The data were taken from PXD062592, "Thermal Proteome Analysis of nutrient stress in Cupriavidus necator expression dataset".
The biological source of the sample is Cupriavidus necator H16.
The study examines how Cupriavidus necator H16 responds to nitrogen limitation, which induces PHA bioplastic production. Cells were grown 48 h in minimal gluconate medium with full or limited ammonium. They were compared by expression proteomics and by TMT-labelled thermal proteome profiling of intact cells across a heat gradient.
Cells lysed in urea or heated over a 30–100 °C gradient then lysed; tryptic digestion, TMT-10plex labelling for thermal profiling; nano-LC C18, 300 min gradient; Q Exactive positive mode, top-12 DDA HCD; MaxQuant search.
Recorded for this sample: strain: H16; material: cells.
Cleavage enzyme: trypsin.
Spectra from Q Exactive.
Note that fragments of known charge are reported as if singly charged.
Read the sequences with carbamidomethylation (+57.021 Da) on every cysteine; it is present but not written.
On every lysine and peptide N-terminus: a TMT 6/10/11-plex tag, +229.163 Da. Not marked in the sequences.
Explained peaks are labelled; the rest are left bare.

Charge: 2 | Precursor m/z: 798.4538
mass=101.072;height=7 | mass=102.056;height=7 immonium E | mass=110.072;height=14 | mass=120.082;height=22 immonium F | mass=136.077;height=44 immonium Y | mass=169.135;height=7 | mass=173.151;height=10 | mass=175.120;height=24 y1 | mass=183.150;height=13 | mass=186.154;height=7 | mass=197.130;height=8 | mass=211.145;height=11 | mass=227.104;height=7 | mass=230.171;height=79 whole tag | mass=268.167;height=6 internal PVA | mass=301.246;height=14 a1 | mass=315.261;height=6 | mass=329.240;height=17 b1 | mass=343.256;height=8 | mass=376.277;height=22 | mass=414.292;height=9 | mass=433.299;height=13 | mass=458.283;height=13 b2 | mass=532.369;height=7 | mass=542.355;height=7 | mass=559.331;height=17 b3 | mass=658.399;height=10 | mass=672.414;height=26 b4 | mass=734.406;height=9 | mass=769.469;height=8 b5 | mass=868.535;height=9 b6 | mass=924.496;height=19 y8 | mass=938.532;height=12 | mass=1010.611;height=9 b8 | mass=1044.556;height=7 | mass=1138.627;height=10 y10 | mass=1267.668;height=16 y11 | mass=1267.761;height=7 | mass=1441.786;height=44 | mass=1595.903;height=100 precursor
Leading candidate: VETLPVAAYFTR - 0.99
Mods: only the fixed ones
Monoisotopic mass: 1594.8922 Da
Error: +0.5 ppm
Cleavages seen: 8 of 11
From protein: ABC transporter substrate-binding protein (H16_A2642, Q0K8E7)
Organism: Cupriavidus necator
Residues the ladder does not order: Y9-T11